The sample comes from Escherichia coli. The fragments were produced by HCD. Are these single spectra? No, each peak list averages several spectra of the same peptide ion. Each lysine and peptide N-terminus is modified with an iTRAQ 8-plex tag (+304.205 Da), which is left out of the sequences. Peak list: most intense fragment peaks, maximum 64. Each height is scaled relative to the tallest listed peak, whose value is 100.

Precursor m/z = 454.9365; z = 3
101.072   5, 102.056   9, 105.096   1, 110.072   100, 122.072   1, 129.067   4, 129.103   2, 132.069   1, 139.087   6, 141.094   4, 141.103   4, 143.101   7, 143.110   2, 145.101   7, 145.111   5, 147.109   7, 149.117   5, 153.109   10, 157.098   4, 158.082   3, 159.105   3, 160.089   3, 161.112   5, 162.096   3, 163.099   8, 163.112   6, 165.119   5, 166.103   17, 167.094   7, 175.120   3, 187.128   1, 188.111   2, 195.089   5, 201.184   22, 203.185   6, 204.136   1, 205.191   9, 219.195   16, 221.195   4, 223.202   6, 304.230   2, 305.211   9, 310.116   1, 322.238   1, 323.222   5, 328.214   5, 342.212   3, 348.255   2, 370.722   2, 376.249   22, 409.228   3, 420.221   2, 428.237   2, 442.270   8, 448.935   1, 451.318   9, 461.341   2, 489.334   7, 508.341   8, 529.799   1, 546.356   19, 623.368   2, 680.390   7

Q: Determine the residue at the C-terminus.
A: K, that is, lysine.

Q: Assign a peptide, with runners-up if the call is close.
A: ALGHGDGK
Confidence: very strong, 99%
Other candidates: none

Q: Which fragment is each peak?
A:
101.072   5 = ?, 102.056   9 = ?, 105.096   1 = ?, 110.072   100 = imm H, 122.072   1 = ?, 129.067   4 = ?, 129.103   2 = ?, 132.069   1 = ?, 139.087   6 = ?, 141.094   4 = ?, 141.103   4 = ?, 143.101   7 = ?, 143.110   2 = ?, 145.101   7 = ?, 145.111   5 = ?, 147.109   7 = ?, 149.117   5 = ?, 153.109   10 = ?, 157.098   4 = ?, 158.082   3 = ?, 159.105   3 = ?, 160.089   3 = ?, 161.112   5 = ?, 162.096   3 = ?, 163.099   8 = ?, 163.112   6 = ?, 165.119   5 = ?, 166.103   17 = ?, 167.094   7 = internal-GH-CO, 175.120   3 = ?, 187.128   1 = ?, 188.111   2 = ?, 195.089   5 = internal-GH, 201.184   22 = ?, 203.185   6 = ?, 204.136   1 = ?, 205.191   9 = ?, 219.195   16 = ?, 221.195   4 = ?, 223.202   6 = ?, 304.230   2 = ?, 305.211   9 = whole tag, 310.116   1 = internal-HGD, 322.238   1 = ?, 323.222   5 = ?, 328.214   5 = ?, 342.212   3 = b(4)++, 348.255   2 = a(1), 370.722   2 = b(5)++, 376.249   22 = b(1), 409.228   3 = y(5)++, 420.221   2 = ?, 428.237   2 = b(6)++, 442.270   8 = ?, 448.935   1 = precursor-H2O+++, 451.318   9 = y(1), 461.341   2 = a(2), 489.334   7 = b(2), 508.341   8 = y(2), 529.799   1 = ?, 546.356   19 = b(3), 623.368   2 = y(3), 680.390   7 = y(4)

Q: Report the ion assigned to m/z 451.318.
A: The peak at m/z 451.318 comes from y(1), that is, the last residue (K), charge 1+.

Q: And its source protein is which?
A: Deoxyribose-phosphate aldolase (deoC, P0A6L0), residues 247 to 254.

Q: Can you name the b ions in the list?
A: b1, b2, b3, b4, b5 and b6.